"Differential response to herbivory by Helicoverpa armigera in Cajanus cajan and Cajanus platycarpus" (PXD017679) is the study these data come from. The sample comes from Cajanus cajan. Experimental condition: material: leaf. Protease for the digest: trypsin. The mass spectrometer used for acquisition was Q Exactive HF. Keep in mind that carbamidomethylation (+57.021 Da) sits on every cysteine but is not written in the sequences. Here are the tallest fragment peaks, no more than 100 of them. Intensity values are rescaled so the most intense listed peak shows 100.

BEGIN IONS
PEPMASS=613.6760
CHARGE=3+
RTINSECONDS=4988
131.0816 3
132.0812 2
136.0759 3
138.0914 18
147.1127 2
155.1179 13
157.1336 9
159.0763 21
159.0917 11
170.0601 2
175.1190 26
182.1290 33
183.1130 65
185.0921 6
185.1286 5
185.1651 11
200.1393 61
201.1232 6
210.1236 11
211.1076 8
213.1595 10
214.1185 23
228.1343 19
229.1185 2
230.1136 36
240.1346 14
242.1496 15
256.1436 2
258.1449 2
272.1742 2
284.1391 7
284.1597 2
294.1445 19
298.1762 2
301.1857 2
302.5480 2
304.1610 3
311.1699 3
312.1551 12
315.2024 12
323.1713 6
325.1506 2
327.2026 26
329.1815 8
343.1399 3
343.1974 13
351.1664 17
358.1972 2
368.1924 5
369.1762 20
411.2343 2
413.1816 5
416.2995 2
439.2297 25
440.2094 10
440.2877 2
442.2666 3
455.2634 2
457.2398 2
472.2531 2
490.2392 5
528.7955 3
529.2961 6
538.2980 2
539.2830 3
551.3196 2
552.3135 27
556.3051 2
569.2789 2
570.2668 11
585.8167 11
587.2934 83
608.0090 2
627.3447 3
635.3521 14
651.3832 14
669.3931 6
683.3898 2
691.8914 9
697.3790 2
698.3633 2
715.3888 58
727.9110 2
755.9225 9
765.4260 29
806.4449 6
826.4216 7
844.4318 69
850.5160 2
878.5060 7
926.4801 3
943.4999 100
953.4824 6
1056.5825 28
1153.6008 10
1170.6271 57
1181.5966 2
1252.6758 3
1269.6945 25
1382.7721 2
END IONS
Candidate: QVTGAIVNIVEKPWER
How sure: very high
Runners-up: n/a
PTMs: none
Chemical formula: C83H135N23O24
Calculated mass: 1838.0050 Da
Source protein: Uricase (KK1_006267, A0A151U2U9)
Protein positions: 100-115
Species: Cajanus cajan
Precursor neutral mass: 1838.006 Da
Matched peaks: 131.0816 internal TG-CO, 157.1336 internal AI-CO, 159.0763 internal TG, 159.0917 imm W, 175.1190 y1, 183.1130 internal VT-H2O, 185.1286 internal AI, 185.1651 internal IV-CO, 200.1393 a2, 201.1232 internal VT, 210.1236 b2-H2O, 211.1076 b2-NH3, 213.1595 internal IV, 214.1185 internal VN, 228.1343 b2, 229.1185 internal VE, 230.1136 internal TGA, 240.1346 internal EK-H2O, 242.1496 internal GAI, 256.1436 internal PW-CO, 258.1449 internal EK, 284.1391 internal PW, 301.1857 a3, 304.1610 y2, 311.1699 b3-H2O, 312.1551 b3-NH3, 327.2026 internal IVN, 329.1815 b3, 343.1974 internal TGAI, 358.1972 y5²⁺, 368.1924 b4-H2O, 369.1762 b4-NH3, 413.1816 internal PWE, 439.2297 b5-H2O, 440.2094 b5-NH3, 440.2877 internal IVNI, 457.2398 b5, 472.2531 y7²⁺, 490.2392 y3, 528.7955 y8²⁺, 552.3135 b6-H2O, 569.2789 y4-H2O, 570.2668 y4-NH3, 585.8167 y9²⁺, 587.2934 y4, 635.3521 y10²⁺, 651.3832 b7-H2O, 669.3931 b7, 691.8914 y11²⁺, 697.3790 y5-H2O, 698.3633 y5-NH3, 715.3888 y5, 755.9225 y13²⁺, 765.4260 b8-H2O, 806.4449 y14²⁺, 826.4216 y6-H2O, 844.4318 y6, 878.5060 b9-H2O, 926.4801 y7-NH3, 943.4999 y7, 1056.5825 y8, 1153.6008 y9-NH3, 1170.6271 y9, 1252.6758 y10-NH3, 1269.6945 y10, 1382.7721 y11